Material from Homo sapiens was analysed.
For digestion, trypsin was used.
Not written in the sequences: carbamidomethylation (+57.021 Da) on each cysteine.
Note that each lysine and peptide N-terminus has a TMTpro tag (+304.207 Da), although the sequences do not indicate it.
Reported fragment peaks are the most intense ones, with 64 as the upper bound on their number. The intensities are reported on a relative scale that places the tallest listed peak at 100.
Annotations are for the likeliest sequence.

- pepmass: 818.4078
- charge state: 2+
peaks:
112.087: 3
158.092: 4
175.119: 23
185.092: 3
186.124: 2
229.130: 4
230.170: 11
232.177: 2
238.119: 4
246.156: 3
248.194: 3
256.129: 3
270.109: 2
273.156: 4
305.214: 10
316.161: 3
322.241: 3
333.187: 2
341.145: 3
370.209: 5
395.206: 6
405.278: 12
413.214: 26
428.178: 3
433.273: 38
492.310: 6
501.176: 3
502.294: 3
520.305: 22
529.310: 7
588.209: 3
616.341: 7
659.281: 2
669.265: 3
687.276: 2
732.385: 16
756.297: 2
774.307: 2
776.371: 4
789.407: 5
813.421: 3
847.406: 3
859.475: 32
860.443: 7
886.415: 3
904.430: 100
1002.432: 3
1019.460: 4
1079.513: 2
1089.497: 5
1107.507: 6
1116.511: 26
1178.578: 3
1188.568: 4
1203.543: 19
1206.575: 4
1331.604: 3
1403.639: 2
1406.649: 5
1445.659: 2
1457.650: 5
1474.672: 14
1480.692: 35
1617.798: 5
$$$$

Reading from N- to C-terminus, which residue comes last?
Arginine (R).

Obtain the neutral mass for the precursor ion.
Subtract 1.00728 from the m/z and multiply the result by 2: 1634.801 Da.

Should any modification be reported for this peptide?
No, none.

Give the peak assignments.
immonium R-NH3 (112.09) | y1-NH3 (158.09) | y1 (175.12) | int SP (185.09) | y2-NH3 (229.13) | int PSA-H2O (238.12) | y2 (246.16) | int PSA (256.13) | int PDG (270.11) | intact tag (305.21) | y3-NH3 (316.16) | y3 (333.19) | int PDGA (341.15) | a1 (405.28) | y4-NH3 (413.21) | b1 (433.27) | a2 (492.31) | int PDGAC (501.18) | b2-H2O (502.29) | b2 (520.31) | y5 (529.31) | int PDGACS (588.21) | y6 (616.34) | b4 (732.39) | y7 (776.37) | b5 (789.41) | y8 (847.41) | b6 (860.44) | y9-H2O (886.42) | y9 (904.43) | y10-NH3 (1002.43) | y10 (1019.46) | a8 (1079.51) | b8-H2O (1089.50) | b8 (1107.51) | y11 (1116.51) | a9 (1178.58) | b9-H2O (1188.57) | y12 (1203.54) | b9 (1206.58)

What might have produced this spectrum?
{"QSPDGACSVPSAR": "99%"}

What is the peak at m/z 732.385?
Ion b4 is the peak at m/z 732.385: the first 4 residues (QSPD), charge 1+.

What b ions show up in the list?
b1, b2, b4, b5, b6, b8 and b9.

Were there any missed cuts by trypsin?
None present.

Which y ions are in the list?
y1, y2, y3, y5, y6, y7, y8, y9, y10, y11 and y12.